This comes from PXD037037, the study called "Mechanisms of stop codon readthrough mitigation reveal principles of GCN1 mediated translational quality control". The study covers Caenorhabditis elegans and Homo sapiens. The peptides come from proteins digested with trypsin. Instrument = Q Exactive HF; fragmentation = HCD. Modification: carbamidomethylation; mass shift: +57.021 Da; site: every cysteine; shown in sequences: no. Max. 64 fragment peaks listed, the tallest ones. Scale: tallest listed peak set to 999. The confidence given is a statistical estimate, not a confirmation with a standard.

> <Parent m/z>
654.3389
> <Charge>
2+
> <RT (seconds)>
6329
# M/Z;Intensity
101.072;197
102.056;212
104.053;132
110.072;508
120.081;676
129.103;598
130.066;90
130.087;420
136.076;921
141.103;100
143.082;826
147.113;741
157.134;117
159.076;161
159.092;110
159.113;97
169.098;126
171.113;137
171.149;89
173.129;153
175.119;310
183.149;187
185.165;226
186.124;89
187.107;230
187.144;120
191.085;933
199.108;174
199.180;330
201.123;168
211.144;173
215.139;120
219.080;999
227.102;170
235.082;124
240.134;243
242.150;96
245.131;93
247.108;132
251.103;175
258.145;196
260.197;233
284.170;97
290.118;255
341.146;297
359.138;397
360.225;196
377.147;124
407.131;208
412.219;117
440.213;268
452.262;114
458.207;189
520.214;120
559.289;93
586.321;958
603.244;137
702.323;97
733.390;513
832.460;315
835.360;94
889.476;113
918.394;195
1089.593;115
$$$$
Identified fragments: [(219.080, "b2"), (586.321, "y5"), (191.085, "a2"), (147.113, "y1"), (120.081, "immonium F"), (129.103, "y1-H2O"), (733.390, "y6"), (130.087, "y1-NH3"), (359.138, "b4-H2O"), (832.460, "y7"), (341.146, "int(PEN)"), (440.213, "int(PENV)"), (290.118, "b3"), (240.134, "int(ASV-H2O)"), (187.107, "int(SV)"), (102.056, "immonium E"), (360.225, "y3"), (258.145, "int(ASV)"), (458.207, "b5-H2O"), (199.108, "int(PE-CO)"), (227.102, "int(PE)"), (159.076, "int(AS)"), (104.053, "immonium M"), (169.098, "int(SV-H2O)"), (377.147, "b4"), (1089.593, "y10"), (159.113, "int(SV-CO)"), (245.131, "int(FP)")]
Peptide call: SMASVVFPENVK [99%]
PTMs: none | Calculated mass: 1306.6591 Da | Mass error: +3.2 ppm | Share of listed intensity explained: 58% | Cleavages seen: 8 of 11 | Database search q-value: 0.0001 | From protein: DM13 domain-containing protein (XG314, G5EBU2) | Position in protein: 133-144 | Taxon: Caenorhabditis elegans | Neutral mass: 1306.663 Da | Residues the ladder does not order: S1-M2, P8-E9, N10-V11